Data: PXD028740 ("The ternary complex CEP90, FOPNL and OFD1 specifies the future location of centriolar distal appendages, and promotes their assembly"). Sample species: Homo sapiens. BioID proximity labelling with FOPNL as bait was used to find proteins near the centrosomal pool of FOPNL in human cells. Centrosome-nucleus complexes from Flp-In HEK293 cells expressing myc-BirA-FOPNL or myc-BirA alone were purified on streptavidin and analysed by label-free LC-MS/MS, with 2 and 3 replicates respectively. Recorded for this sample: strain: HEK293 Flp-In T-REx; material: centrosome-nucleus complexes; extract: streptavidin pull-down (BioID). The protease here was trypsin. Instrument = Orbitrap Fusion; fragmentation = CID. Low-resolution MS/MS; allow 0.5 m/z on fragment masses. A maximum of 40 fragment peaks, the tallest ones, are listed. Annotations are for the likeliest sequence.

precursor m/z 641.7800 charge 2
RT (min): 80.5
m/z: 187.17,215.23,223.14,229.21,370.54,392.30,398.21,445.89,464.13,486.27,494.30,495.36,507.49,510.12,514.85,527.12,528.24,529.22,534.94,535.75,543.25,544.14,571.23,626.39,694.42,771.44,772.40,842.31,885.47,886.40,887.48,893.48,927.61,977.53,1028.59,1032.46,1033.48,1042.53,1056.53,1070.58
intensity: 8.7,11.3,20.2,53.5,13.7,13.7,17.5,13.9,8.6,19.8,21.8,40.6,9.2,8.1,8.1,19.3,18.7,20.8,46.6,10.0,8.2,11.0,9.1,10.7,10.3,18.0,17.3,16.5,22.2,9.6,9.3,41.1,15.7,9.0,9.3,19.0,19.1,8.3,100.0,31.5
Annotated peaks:
* 771.44 = y7
* 1032.46 = y9 +FN
* 1070.58 = b9
* 494.30 = b4-H2O
* 495.36 = b4-NH3
* 223.14 = a2
* 1042.53 = a9
* 398.21 = y4 or b3
* 885.47 = y8 or b7
Proposed peptide: SYFNMIEGQGH (confidence 99%)
Explained intensity: 26% | Backbone bonds with an ion: 3 of 10 | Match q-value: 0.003 | Protein's organism: Homo sapiens | Termini: one end was not made by the enzyme | Residues whose order the peaks leave open: S1-Y2, F3-N4, M5-Q9, G10-H11